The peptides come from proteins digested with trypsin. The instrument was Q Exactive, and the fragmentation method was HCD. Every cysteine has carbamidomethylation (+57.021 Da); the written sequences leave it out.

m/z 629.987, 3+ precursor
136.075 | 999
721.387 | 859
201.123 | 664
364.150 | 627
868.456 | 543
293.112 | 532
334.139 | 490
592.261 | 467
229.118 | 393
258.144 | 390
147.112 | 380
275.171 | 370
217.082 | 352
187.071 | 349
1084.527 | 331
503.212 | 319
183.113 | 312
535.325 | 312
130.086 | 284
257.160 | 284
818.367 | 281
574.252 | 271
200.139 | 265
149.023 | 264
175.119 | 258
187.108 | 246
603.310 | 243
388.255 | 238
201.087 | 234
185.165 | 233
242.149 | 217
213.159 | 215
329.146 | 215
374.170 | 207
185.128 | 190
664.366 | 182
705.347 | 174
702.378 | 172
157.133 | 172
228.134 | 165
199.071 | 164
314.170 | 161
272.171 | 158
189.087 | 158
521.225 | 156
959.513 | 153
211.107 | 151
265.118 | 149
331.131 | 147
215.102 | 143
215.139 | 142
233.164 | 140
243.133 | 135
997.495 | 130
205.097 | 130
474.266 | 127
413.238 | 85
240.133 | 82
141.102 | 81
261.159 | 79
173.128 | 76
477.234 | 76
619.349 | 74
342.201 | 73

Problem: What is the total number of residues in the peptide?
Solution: Number of residues: 16.

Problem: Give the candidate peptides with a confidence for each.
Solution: EVYEAIVSEFGEFLQK
Confidence: 99%

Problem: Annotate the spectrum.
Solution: 136.075 is Y immonium | 721.387 is y6 | 201.123 is a2 | 364.150 is int. YEA | 868.456 is y7 | 293.112 is int. YE | 334.139 is int. EFG | 592.261 is b5 | 229.118 is b2 | 258.144 is y2-NH3 | 147.112 is y1 | 275.171 is y2 | 217.082 is int. SE | 187.071 is int. GE | 1084.527 is y9 | 503.212 is b4-H2O | 535.325 is y4 | 130.086 is y1-NH3 | 257.160 is y2-H2O | 574.252 is b5-H2O | 187.108 is int. VS | 388.255 is y3 | 201.087 is int. EA | 185.165 is int. IV-CO | 242.149 is int. LQ | 213.159 is int. IV | 374.170 is b3-H2O | 185.128 is int. AI | 664.366 is y5 | 705.347 is b6 | 157.133 is int. AI-CO | 199.071 is int. SE-H2O | 314.170 is int. EAI | 189.087 is int. SE-CO | 521.225 is b4 | 211.107 is b2-H2O | 265.118 is int. YE-CO | 233.164 is int. FL-CO | 997.495 is y8 | 205.097 is int. FG | 413.238 is int. EAIV | 261.159 is int. FL | 477.234 is int. YEAI

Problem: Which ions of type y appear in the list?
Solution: y1, y2, y3, y4, y5, y6, y7, y8 and y9.

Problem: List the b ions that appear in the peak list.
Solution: b2, b4, b5 and b6.